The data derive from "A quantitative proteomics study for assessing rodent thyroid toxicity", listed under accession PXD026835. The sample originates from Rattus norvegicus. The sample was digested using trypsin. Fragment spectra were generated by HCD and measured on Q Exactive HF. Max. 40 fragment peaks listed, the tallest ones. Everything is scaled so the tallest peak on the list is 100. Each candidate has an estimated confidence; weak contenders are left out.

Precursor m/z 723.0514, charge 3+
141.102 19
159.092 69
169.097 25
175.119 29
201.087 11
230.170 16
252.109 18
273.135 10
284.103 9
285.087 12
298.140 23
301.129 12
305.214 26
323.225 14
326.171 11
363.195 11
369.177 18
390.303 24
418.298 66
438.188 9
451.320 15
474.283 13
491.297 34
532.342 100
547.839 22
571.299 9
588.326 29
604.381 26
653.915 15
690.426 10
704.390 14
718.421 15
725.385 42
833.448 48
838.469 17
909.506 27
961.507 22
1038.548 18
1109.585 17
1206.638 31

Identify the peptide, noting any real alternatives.
  [TMTpro]-INWDQPAEAIHNWIR (prob. 0.99)

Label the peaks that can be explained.
141.102 = int. PA-CO; 159.092 = immonium W; 169.097 = int. PA; 175.119 = y1; 201.087 = int. AE; 252.109 = int. HN; 273.135 = int. NW-CO; 298.140 = int. PAE; 301.129 = int. NW; 305.214 = whole tag; 363.195 = y5 2+; 369.177 = int. PAEA; 390.303 = a1; 418.298 = b1; 438.188 = int. HNW; 474.283 = y3; 532.342 = b2; 571.299 = y4-NH3; 588.326 = y4; 690.426 = a3; 718.421 = b3; 725.385 = y5; 833.448 = b4; 838.469 = y6; 909.506 = y7; 961.507 = b5; 1038.548 = y8; 1109.585 = y9; 1206.638 = y10

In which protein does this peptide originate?
Cytosolic 10-formyltetrahydrofolate dehydrogenase (Aldh1l1, P28037), residues 211 to 225 (shared; other genes: 1).

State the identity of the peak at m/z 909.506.
m/z: 909.506 | Ion: y7 | Description: the last 7 residues (AIHNWIR), charge 1+

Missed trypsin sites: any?
There are none.